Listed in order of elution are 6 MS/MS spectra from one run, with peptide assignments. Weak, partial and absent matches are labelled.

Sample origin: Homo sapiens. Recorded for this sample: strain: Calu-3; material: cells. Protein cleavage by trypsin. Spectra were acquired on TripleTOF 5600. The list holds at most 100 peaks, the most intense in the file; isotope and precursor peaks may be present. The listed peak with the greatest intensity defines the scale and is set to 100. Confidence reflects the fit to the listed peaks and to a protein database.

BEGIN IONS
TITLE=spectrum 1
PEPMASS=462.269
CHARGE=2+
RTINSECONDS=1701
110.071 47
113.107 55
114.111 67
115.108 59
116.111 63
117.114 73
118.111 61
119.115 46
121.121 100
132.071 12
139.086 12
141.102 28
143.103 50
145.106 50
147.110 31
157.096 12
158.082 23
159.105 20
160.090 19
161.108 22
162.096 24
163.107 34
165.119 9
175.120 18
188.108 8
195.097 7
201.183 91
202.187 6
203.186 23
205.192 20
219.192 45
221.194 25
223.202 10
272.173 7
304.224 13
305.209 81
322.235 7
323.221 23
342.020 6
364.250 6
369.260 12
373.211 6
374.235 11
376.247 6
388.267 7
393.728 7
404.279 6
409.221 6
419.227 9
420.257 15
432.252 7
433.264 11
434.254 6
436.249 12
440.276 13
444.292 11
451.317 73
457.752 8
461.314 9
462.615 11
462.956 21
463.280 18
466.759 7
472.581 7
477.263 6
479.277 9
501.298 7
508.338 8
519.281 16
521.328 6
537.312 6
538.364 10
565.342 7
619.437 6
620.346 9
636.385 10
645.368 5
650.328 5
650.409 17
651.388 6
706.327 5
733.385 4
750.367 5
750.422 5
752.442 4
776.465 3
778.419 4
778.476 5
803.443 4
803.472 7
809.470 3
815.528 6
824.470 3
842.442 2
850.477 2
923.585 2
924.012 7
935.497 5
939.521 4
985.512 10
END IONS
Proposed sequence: unknown

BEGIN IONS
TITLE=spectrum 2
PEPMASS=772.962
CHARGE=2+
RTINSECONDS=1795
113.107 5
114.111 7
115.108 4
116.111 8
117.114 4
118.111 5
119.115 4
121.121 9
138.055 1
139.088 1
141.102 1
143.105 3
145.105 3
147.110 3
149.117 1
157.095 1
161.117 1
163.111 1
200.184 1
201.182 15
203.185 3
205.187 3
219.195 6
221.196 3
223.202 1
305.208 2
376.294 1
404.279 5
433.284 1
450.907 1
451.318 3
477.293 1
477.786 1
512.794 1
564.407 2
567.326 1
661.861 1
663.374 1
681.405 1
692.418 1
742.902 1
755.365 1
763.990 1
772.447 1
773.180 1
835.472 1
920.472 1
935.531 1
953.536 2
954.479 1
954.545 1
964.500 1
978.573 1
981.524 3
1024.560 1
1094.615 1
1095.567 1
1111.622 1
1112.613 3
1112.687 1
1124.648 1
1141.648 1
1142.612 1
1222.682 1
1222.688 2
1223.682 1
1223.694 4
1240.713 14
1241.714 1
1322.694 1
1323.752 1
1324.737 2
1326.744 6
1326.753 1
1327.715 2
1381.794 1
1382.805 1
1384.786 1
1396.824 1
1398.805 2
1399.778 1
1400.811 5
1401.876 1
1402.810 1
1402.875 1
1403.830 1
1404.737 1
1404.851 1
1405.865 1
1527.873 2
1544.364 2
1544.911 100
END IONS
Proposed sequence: (itraq8)-VYREELK(itraq8) (confidence 0.90)
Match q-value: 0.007
Annotation: 121.121 = reporter, 116.111 = reporter, 114.111 = reporter, 118.111 = reporter, 113.107 = reporter, 404.279 = b1, 115.108 = reporter, 117.114 = reporter, 119.115 = reporter, 451.318 = y1, 981.524 = b5, 953.536 = a5, 564.407 = y2, 1094.615 = b6, 1141.648 = y6, 835.472 = b4-NH3, 964.500 = b5-NH3, 978.573 = y5, 954.545 = a5 isotope

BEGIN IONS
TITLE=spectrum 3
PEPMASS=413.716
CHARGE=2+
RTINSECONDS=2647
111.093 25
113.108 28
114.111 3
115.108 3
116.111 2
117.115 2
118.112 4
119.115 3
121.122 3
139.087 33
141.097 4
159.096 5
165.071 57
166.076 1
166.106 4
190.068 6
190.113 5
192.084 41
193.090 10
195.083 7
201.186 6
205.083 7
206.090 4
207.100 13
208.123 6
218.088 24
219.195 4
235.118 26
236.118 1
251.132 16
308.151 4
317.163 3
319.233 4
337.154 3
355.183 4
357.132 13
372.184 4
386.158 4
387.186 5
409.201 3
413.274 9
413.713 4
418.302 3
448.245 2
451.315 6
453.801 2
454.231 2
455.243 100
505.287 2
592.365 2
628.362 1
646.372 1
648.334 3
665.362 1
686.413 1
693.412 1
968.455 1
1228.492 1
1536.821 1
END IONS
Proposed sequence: no reliable match

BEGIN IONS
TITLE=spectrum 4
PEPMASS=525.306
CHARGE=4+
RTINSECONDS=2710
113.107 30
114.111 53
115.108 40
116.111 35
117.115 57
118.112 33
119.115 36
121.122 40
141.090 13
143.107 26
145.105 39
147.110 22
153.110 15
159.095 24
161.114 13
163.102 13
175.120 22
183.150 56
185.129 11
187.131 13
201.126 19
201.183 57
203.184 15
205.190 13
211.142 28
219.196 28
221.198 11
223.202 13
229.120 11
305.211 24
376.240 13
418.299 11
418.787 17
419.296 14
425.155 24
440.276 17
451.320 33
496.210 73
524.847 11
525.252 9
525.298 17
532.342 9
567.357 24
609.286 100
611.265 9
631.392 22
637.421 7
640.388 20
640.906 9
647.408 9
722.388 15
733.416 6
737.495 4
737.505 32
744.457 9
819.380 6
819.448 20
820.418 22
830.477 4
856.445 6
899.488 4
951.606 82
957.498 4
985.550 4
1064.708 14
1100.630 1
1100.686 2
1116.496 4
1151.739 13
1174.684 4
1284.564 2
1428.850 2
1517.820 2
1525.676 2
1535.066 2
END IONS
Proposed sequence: (itraq8)-K(itraq8)VDLSQPLIATC(mmts)R (confidence 0.99)
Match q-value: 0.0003
Annotation: 609.286 = y5, 951.606 = b3, 496.210 = y4, 117.115 = reporter, 114.111 = reporter, 121.122 = reporter, 115.108 = reporter, 119.115 = reporter, 116.111 = reporter, 118.112 = reporter, 737.505 = b1, 113.107 = reporter, 305.211 = tag ion, 567.357 = b5-H2O^2+, 175.120 = y1, 631.392 = b6-H2O^2+, 640.388 = b6^2+, 418.787 = b2^2+, 1064.708 = b4, 1151.739 = b5

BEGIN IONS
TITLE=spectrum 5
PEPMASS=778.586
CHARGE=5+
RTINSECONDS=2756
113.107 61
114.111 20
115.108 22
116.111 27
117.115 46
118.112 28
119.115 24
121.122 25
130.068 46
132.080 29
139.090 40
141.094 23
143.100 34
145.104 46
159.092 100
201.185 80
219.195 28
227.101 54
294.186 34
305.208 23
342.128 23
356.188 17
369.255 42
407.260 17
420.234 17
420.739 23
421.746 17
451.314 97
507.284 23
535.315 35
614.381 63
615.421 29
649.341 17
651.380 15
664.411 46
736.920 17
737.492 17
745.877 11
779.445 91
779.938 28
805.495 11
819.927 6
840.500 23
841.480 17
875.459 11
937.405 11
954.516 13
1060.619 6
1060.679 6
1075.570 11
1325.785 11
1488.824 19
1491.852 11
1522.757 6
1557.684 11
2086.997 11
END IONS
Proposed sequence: (itraq8)-K(itraq8)PEDWDEEM(ox)DGEWEPPVIQNPEYK(itraq8) (confidence 0.85)
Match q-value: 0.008
Annotation: 159.092 = immonium W, 451.314 = y1, 614.381 = y2, 113.107 = reporter, 117.115 = reporter, 369.255 = b1^2+, 118.112 = reporter, 116.111 = reporter, 121.122 = reporter, 119.115 = reporter, 305.208 = tag ion, 342.128 = PED internal, 420.739 = y4^2+, 115.108 = reporter, 114.111 = reporter, 1488.824 = y10, 356.188 = IQN internal, 407.260 = PPVI internal, 954.516 = y5, 745.877 = b7-H2O^2+, 2086.997 = y15-H2O, 1060.619 = b4-H2O

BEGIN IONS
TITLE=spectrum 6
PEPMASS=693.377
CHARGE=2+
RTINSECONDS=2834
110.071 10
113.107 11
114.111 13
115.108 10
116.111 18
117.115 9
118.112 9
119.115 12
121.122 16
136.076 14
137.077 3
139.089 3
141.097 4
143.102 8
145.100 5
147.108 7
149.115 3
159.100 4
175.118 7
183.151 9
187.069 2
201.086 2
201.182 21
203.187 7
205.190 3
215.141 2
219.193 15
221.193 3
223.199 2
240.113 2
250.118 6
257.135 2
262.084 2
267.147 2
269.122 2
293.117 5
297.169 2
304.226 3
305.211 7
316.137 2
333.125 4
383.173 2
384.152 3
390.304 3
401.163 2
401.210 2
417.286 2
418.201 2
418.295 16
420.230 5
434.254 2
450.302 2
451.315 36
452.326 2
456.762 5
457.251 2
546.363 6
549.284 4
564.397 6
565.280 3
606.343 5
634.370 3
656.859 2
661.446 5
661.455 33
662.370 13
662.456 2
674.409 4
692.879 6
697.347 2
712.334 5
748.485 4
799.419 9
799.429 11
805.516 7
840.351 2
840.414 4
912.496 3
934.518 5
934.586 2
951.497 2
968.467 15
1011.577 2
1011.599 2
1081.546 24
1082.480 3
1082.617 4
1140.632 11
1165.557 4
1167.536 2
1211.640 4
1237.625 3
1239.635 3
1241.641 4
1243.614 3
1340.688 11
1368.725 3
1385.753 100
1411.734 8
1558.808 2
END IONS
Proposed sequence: (itraq8)-LQQFFNER (confidence 0.90)
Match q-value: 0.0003
Annotation: 1385.753 = precursor, 116.111 = reporter, 121.122 = reporter, 418.295 = b1, 968.467 = y7, 114.111 = reporter, 119.115 = reporter, 113.107 = reporter, 115.108 = reporter, 118.112 = reporter, 117.115 = reporter, 175.118 = y1, 305.211 = tag ion, 546.363 = b2, 712.334 = y5, 674.409 = b3, 840.414 = y6, 1211.640 = b7, 390.304 = a1, 565.280 = y4, 418.201 = y3